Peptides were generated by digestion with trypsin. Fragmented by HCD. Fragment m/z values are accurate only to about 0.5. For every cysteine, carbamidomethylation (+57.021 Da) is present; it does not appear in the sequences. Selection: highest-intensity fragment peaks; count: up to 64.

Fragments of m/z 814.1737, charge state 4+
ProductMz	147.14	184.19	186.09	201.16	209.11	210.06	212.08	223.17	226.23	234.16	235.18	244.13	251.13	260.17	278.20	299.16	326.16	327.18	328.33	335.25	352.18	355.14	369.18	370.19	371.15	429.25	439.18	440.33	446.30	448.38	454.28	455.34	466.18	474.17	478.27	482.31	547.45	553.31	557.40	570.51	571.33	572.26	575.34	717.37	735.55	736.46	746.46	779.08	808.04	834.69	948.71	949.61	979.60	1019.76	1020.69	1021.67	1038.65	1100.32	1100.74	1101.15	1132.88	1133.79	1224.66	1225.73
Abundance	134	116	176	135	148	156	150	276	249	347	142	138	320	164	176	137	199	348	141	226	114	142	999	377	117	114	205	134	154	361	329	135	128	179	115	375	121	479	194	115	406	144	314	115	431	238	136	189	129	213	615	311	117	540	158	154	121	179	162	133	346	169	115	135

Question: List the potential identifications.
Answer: {"ACHLPNDFTPAVHASLDKFLANVSTVLTSK": "99%"}

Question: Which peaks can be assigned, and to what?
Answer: 147.14 y1, 234.16 y2, 335.25 y3, 369.18 b3, 448.38 y4, 478.27 b8++, 482.31 b4, 547.45 y5, 575.34 y16+++, 735.55 y7, 736.46 y7 isotope, 834.69 y8, 948.71 y9, 949.61 y9 isotope, 1019.76 y10, 1020.69 y10 isotope, 1038.65 b9-H2O, 1132.88 y11, 1133.79 y11 isotope, 1224.66 b11

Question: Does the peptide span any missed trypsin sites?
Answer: After K18; 1 in total.